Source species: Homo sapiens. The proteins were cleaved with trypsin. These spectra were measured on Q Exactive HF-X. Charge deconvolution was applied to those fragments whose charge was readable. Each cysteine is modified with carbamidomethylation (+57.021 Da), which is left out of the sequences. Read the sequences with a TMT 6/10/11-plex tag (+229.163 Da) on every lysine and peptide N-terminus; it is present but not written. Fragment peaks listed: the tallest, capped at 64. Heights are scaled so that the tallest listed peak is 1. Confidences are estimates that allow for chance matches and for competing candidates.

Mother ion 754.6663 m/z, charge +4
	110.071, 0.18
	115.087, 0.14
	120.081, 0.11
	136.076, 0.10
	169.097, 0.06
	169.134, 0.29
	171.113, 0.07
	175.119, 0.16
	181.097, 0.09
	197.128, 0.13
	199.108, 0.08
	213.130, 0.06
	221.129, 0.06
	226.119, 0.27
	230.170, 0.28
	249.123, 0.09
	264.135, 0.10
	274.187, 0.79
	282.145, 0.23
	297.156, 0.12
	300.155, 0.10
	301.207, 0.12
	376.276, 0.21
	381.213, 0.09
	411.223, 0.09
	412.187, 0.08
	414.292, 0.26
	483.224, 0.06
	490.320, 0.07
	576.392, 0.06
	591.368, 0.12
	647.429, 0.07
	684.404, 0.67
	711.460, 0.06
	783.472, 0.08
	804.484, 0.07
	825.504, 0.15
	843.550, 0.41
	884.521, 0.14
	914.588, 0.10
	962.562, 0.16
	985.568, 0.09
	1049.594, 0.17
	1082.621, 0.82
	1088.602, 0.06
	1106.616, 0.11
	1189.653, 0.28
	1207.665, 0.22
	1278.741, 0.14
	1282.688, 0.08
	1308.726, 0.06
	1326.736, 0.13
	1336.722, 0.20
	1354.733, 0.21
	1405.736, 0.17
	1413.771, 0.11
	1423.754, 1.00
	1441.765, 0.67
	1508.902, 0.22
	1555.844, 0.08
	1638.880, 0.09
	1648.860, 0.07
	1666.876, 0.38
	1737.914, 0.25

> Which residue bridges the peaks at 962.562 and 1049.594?
The difference is 87.032, which corresponds to serine (S), residue mass 87.032.

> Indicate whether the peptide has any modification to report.
None to report.

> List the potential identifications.
AIPTVNHSGTFSPQAPVPTTVPVVDVR
Confidence: near certain

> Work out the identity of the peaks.
175.12: y1; 274.19: y2; 684.40: y6; 783.47: y7; 884.52: y8; 985.57: y9; 1082.62: y10; 1278.74: y12; 301.21: b1; 414.29: b2; 711.46: b5; 825.50: b6; 962.56: b7; 1049.59: b8; 1106.62: b9; 1207.67: b10; 1354.73: b11; 1441.77: b12; 1666.88: b14; 1737.91: b15; 1088.60: b9-18; 1189.65: b10-18; 1336.72: b11-18; 1423.75: b12-18; 1648.86: b14-18; 1326.74: a11; 1413.77: a12; 1638.88: a14; 169.10: internal AP; 169.13: internal PV-28; 171.11: internal PT-28; 181.10: internal PT-18; 197.13: internal PV; 199.11: internal PT; 221.13: internal TF-28; 226.12: internal PQ; 249.12: internal TF; 282.15: internal PTT-18; 297.16: internal PQA; 300.16: internal PTT; 411.22: internal PVVD; 110.07: imm(H); 120.08: imm(F); 230.17: intact tag